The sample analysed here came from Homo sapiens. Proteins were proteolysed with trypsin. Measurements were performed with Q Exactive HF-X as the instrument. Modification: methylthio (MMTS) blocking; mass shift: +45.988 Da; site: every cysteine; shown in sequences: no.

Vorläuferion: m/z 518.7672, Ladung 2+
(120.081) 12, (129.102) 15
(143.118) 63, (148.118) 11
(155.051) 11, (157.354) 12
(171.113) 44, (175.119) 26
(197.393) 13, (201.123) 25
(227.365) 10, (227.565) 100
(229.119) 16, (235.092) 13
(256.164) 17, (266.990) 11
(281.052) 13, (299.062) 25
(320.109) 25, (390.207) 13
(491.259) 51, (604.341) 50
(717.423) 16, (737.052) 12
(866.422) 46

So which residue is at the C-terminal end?
Arginine, symbol R.

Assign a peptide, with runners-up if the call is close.
AVCLLTGASR, very high, 99%

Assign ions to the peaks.
y1 at 175.119, y4 at 390.207, y5 at 491.259, y6 at 604.341, y7 at 717.423, y8 at 866.422, b2 at 171.113, b3 at 320.109, a2 at 143.118

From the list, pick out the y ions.
y1, y4, y5, y6, y7 and y8.